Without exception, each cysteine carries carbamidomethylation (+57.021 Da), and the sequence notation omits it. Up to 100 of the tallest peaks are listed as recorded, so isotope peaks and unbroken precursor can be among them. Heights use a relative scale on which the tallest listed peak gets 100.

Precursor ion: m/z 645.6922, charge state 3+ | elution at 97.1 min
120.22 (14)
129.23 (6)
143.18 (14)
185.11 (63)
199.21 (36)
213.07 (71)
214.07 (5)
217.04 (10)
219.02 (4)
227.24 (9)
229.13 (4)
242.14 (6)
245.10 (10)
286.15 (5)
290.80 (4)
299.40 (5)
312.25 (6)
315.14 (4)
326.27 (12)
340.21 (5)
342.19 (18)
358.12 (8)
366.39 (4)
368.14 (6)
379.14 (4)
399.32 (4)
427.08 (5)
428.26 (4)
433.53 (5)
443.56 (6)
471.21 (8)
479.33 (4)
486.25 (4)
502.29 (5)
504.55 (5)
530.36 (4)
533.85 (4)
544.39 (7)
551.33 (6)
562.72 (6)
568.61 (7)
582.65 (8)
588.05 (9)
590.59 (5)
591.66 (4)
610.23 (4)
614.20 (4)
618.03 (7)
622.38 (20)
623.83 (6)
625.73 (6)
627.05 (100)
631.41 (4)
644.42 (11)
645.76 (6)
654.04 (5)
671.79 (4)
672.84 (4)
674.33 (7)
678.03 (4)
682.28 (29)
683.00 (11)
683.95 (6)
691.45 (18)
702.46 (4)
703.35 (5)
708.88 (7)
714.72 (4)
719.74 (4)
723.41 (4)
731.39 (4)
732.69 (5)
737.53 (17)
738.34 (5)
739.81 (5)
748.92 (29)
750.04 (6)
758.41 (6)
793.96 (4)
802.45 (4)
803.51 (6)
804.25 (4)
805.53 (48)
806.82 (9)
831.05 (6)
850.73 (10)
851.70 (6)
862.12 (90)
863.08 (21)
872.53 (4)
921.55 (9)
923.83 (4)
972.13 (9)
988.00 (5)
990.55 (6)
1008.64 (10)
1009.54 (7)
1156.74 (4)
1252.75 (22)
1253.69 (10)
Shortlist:
1) VLLLDEPFSALDAFTRK, confident
PTMs: none; Theoretical neutral mass: 1934.0513 Da; Backbone bonds with an ion: 11 of 16; Measured neutral mass: 1934.055 Da
Matched peaks:
ion	m/z
imm F	120.22
a2	185.11
b2	213.07
b3	326.27
y4	551.33
y5	622.38
y11(2+)	627.05
y12(2+)	691.45
y6	737.53
y6 13C	738.34
y13(2+)	748.92
y14(2+)	805.53
y7	850.73
y7 13C	851.70
y15(2+)	862.12
y8	921.55
y9	1008.64
y9 13C	1009.54
y11	1252.75
y11 13C	1253.69

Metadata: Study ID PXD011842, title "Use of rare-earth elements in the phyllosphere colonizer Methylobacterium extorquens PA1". The sample was prepared from Methylorubrum extorquens PA1. Sample details: strain: PA1; material: bacterial cells. Digestion was done with trypsin. Spectra were acquired by HCD fragmentation; the instrument was Orbitrap Fusion. Fragment tolerance: 0.5 m/z.